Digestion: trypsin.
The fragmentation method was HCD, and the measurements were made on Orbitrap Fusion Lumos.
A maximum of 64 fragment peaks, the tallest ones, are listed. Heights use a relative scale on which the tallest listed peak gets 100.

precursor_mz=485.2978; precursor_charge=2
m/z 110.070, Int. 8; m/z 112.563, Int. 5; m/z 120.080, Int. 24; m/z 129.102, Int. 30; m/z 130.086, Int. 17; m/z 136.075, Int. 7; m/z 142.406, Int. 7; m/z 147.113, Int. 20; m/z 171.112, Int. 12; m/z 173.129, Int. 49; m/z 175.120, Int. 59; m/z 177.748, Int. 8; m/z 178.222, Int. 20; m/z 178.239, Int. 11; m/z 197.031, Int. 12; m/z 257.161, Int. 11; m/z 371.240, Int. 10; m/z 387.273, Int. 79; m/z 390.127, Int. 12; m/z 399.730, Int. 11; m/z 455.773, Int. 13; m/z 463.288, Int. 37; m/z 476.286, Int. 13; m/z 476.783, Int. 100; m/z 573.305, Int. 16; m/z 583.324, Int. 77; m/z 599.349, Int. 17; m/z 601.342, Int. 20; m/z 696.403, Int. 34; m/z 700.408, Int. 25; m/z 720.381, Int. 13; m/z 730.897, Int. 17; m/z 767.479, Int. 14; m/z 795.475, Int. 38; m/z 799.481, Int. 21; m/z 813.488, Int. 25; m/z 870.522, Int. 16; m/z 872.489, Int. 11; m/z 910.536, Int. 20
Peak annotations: 175.120 (y1 +R); 387.273 (y3 +LV); 599.349 (y5 +PD); 700.408 (y6 +T); 813.488 (y7 +L); 371.240 (b3 +RLT); 583.324 (b5 +PD); 696.403 (b6 +L); 795.475 (b7 +V); 257.161 (y2-NH3); 767.479 (a7); 476.286 (precursor-H2O^2+); 476.783 (precursor-NH3^2+)
Candidates:
- RLTPDLVR | secure
Mods: none
Chemical formula: C42H76N14O12
Calculated monoisotopic mass: 968.5767 Da
Precursor mass error: +4.5 ppm
Bond coverage: 6 of 7
Measured neutral mass: 968.581 Da
Order not fixed by the main ion series: P4-D5